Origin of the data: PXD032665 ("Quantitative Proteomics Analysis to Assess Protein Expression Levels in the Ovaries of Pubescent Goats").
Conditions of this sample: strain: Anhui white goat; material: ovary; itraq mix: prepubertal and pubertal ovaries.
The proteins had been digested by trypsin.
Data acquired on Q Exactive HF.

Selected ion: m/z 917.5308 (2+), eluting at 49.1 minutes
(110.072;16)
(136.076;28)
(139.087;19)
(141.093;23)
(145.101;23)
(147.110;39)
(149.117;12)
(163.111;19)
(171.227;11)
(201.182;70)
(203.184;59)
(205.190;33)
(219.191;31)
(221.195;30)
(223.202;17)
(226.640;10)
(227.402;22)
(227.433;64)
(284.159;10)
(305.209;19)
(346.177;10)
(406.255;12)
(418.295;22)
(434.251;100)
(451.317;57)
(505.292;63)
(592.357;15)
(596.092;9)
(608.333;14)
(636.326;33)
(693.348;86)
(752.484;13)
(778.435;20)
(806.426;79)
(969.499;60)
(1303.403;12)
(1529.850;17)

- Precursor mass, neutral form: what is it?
  (m/z − 1.00728) × 2 = 1833.047 Da.

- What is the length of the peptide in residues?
  Length: 11 residues.

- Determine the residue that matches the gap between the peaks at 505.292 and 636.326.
  The spacing comes out at 131.034. That corresponds to methionine (M), residue mass 131.040.

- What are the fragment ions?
  451.32 = y1; 752.48 = y4; 434.25 = b1; 505.29 = b2; 636.33 = b3; 693.35 = b4; 806.43 = b5; 969.50 = b6; 406.26 = a1; 608.33 = a3; 778.44 = a5; 136.08 = Y immonium; 305.21 = intact tag

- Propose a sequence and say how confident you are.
  #1 [iTRAQ8plex]-EAMGIYISTLK[iTRAQ8plex]	0.99

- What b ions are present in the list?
  b1, b2, b3, b4, b5 and b6.

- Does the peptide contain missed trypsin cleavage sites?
  No, none.